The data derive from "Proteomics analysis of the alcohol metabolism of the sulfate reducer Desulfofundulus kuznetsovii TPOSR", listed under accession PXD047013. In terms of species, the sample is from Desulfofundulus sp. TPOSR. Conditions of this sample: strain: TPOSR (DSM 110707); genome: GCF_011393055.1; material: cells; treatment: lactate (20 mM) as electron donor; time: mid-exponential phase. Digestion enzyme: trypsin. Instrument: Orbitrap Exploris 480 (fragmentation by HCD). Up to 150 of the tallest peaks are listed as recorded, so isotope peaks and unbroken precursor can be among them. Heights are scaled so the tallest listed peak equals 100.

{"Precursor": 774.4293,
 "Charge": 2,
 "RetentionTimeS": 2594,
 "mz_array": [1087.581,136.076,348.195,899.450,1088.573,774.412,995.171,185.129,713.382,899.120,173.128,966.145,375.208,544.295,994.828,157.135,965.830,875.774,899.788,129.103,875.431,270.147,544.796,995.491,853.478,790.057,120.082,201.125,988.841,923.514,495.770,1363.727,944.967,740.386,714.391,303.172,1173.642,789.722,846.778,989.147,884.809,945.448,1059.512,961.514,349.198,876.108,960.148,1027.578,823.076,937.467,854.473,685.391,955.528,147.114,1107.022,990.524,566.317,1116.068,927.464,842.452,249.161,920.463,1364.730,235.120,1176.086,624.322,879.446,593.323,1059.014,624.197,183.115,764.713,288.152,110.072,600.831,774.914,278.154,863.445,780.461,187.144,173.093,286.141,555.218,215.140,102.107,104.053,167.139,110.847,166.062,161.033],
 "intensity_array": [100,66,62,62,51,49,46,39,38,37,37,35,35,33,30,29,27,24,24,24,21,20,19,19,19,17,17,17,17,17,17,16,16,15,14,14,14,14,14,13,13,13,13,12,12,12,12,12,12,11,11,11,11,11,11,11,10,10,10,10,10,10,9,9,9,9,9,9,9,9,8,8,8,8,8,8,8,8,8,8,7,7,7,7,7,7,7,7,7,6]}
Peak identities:
mz,ion
147.11,y(1)+ +K
278.15,y(2)+ +M
375.21,y(3)+ +P
593.32,y(5)+ +AF
740.39,y(6)+ +F
853.48,y(7)+ +L
990.52,y(8)+ +H
495.77,y(8)++
1087.58,y(9)+ +P
544.30,y(9)++
600.83,y(10)++ +L
1363.73,y(11)+ +Y
185.13,b(2)+ +AI
348.20,b(3)+ +Y
955.53,b(8)+
1173.64,b(10)+ +AF
129.10,y(1)-H2O+
157.14,a(2)+
713.38,int PHLFAF
104.05,imm. M
110.07,imm. H
120.08,imm. F
136.08,imm. Y
349.20,b(3)+ iso1
544.80,y(9)++ iso1
714.39,int PHLFAF iso1
1364.73,y(11)+ iso1
Candidates:
* AIYLPHLFAFPMK (prob. 99%)
Mods: none
Chemical formula: C78H114N16O15S
Precursor error: +4.5 ppm
Explained intensity: 39%
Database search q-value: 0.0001
Protein: Quinone-modifying oxidoreductase subunit QmoA (SAMN02745219_03059, A0A1M6L541)
Observed mass: 1546.844 Da